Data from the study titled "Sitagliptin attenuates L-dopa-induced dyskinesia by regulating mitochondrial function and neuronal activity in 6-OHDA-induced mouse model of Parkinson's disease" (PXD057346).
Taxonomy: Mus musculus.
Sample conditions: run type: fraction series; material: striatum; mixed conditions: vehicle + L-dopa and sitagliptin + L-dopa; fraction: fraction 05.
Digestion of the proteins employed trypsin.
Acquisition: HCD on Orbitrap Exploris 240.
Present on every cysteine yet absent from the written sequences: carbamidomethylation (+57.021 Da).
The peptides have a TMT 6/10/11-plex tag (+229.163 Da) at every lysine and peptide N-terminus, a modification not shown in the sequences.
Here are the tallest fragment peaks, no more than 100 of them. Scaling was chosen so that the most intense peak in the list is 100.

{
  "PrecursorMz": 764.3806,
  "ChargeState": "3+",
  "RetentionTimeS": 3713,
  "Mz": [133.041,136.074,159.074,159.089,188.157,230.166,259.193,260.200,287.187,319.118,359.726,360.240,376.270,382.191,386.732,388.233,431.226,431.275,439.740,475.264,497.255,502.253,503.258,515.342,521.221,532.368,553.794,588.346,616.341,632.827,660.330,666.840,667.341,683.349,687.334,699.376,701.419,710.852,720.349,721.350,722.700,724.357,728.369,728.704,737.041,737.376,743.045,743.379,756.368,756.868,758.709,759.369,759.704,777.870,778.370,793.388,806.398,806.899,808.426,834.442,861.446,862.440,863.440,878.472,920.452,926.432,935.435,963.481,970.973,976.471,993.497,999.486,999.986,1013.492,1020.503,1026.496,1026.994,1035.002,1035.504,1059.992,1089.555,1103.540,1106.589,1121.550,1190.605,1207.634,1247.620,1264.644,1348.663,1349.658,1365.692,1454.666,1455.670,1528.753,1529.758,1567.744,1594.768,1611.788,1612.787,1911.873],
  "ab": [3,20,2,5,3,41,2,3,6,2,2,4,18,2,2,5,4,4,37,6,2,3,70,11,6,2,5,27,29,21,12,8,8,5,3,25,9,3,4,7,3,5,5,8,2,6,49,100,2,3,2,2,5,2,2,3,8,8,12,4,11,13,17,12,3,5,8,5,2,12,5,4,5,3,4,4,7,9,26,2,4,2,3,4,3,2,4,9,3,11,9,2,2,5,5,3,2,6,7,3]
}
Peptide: GTDIM(ox)YTGTLDCWRK
How sure: near certain, 99%
Competing matches: none
PTMs: oxidation on M5
Formula: C94[13C]8H161N23[15N]2O30S2
Theoretical neutral mass: 2290.1492 Da
Explained intensity: 72%
Cleavages seen: 14 of 14
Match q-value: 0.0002
Protein: ADP/ATP translocase 2 (Slc25a5, P51881)
Residues: 246-260
Order not shown by the fragments: none
Annotation: 133.041 -> imm(C(cam)), 136.074 -> imm(Y), 159.089 -> imm(W), 230.166 -> tag ion, 259.193 -> a1, 287.187 -> b1, 359.726 -> y3^2, 360.240 -> a2, 376.270 -> y1, 388.233 -> b2, 431.226 -> y4-17^2, 439.740 -> y4^2, 475.264 -> a3, 497.255 -> y5^2, 503.258 -> b3, 515.342 -> y2-17, 532.368 -> y2, 553.794 -> y6^2, 588.346 -> a4, 616.341 -> b4, 632.827 -> y8^2, 683.349 -> y9^2, 699.376 -> b5-64, 701.419 -> y3-17, 743.045 -> precursor-64^3, 743.379 -> precursor-64^3 13C, 756.368 -> y10-17^2, 756.868 -> y10-17^2 13C, 758.709 -> precursor-17^3, 861.446 -> y4-17, 862.440 -> b6-64, 878.472 -> y4, 926.432 -> b6, 963.481 -> b7-64, 976.471 -> y5-17, 993.497 -> y5, 1020.503 -> b8-64, 1089.555 -> y6-17, 1106.589 -> y6, 1121.550 -> b9-64, 1190.605 -> y7-17, 1207.634 -> y7, 1247.620 -> y8-17, 1264.644 -> y8, 1348.663 -> y9-17, 1349.658 -> b11-64, 1365.692 -> y9, 1528.753 -> y10, 1529.758 -> y10 13C, 1611.788 -> y11-64, 1612.787 -> y11-64 13C